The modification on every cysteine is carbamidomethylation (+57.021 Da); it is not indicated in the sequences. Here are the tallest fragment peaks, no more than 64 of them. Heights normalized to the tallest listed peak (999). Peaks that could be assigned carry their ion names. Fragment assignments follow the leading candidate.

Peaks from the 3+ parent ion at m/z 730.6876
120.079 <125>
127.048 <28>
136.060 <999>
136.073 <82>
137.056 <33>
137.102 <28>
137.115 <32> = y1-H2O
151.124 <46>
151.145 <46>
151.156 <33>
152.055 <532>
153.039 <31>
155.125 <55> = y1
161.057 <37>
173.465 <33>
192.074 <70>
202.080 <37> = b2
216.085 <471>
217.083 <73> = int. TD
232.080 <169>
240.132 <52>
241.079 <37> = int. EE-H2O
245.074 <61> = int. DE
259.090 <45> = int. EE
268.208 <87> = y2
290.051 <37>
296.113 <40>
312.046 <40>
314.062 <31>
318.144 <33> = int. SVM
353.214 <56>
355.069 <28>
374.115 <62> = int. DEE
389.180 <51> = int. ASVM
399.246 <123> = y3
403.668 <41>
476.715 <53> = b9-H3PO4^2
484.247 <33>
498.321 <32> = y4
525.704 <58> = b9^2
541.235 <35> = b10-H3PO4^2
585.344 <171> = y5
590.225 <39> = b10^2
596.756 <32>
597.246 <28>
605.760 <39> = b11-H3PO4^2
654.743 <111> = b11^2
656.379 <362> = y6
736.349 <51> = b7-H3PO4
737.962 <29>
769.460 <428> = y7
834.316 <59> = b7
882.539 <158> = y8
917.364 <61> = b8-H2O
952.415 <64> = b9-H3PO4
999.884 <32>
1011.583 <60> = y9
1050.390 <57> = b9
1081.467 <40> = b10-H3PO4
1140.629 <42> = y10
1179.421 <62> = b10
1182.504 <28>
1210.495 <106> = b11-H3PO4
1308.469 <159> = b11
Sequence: SNS(ph)GR(+10)ELTDEEILASVMIK(+8) (confidence 0.60) / S(ph)NSGR(+10)ELTDEEILASVMIK(+8) (confidence 0.35)
The site of the modification is ambiguous.
Protein match: WD repeat-containing protein 44 (WDR44, Q5JSH3); Precursor neutral mass: 2189.041 Da

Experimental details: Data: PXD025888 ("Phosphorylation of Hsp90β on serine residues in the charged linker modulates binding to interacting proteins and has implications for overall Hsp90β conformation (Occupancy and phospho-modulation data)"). The origin of the sample is Homo sapiens. The spectra were recorded on Orbitrap Fusion.